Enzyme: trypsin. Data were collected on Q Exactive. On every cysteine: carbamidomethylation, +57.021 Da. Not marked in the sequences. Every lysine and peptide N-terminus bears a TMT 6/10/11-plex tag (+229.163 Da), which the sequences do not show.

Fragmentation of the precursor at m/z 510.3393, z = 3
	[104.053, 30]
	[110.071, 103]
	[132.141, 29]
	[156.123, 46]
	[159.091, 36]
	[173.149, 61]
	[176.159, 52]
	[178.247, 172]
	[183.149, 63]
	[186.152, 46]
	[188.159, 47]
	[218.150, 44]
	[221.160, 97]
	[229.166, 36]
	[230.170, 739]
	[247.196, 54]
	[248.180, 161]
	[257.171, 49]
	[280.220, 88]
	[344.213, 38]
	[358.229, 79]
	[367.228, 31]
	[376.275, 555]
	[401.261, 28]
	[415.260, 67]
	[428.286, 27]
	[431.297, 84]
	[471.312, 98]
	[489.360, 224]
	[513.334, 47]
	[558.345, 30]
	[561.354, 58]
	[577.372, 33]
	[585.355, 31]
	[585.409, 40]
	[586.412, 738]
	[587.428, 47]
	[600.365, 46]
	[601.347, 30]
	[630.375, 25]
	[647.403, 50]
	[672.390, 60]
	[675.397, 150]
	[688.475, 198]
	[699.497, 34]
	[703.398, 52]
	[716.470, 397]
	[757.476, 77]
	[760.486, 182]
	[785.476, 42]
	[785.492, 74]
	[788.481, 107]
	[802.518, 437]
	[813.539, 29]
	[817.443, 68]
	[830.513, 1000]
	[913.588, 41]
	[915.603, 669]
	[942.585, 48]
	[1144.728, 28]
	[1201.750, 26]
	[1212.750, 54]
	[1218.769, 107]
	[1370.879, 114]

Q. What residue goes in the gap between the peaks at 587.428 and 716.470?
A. Difference 129.042, in line with glutamate (E) (residue mass 129.043).

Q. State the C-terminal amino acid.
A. Lysine (K).

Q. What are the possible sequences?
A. KENIPLK
Assignment confidence: near certain
Also possible: none

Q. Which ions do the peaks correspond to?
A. 830.513 is b3, 230.170 is whole tag, 586.412 is y3, 376.275 is y1, 802.518 is a3, 716.470 is b2, 489.360 is y2, 688.475 is a2, 942.585 is y6, 587.428 is b1, 699.497 is y4, 577.372 is b6 2+, 813.539 is y5

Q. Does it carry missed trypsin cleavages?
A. Yes, 1: after K1.

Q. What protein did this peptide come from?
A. Liver carboxylesterase 1 (CES1, P23141), residues 105 to 111 (shared; other genes: 1).

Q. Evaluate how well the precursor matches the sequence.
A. Calc. m/z 510.3392, error +0.2 ppm.